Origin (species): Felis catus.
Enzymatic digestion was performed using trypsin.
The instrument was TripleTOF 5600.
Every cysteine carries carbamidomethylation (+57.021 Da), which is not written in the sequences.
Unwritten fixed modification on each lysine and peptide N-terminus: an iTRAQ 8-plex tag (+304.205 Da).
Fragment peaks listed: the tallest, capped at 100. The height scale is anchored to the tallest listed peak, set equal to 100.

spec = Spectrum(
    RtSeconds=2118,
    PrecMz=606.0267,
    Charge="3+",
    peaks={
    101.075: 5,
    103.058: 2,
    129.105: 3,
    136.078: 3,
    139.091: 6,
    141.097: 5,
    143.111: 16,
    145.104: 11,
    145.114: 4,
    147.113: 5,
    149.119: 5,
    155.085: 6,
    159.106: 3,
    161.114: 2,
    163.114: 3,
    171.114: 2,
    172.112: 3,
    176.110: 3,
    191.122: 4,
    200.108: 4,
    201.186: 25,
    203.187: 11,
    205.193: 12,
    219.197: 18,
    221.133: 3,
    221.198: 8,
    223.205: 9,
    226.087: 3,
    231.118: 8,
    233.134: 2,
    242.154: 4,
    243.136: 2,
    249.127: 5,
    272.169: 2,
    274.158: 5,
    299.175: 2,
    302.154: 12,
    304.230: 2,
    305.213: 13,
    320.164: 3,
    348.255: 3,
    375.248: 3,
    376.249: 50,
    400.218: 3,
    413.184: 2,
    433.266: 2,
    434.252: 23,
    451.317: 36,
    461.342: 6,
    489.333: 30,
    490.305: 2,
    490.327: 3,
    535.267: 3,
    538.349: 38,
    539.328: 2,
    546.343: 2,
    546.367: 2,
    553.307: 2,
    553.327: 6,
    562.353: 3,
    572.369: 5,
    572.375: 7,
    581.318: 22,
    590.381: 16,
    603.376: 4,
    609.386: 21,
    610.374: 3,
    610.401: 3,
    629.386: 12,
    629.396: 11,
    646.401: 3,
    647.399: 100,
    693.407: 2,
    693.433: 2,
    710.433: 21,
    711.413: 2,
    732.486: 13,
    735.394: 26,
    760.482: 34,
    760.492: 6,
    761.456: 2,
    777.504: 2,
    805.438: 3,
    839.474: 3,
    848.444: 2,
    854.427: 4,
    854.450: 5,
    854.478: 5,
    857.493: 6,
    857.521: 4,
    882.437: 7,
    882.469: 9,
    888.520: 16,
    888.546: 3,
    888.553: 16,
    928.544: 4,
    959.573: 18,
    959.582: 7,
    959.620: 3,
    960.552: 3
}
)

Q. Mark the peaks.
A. internal GI = 171.114 | tag ion = 305.213 | a1 = 348.255 | b1 = 376.249 | internal TGIQ = 400.218 | y1 = 451.317 | a2 = 461.342 | b2 = 489.333 | y2 = 538.349 | b3-H2O = 572.369 | b3 = 590.381 | y3 = 609.386 | b4-H2O = 629.396 | b4 = 647.399 | y4-NH3 = 693.407 | y4 = 710.433 | a5 = 732.486 | b5 = 760.492 | b6 = 888.546 | y6 = 928.544 | b7 = 959.582

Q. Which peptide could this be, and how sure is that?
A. AITGIQAFTASK
Confidence: 99%
Other possibilities: n/a

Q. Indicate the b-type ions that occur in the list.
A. b1, b2, b3, b4, b5, b6 and b7.

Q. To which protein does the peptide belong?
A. Glutaryl-CoA dehydrogenase, mitochondrial (GCDH, A0ABI8ART4), residues 427 to 438.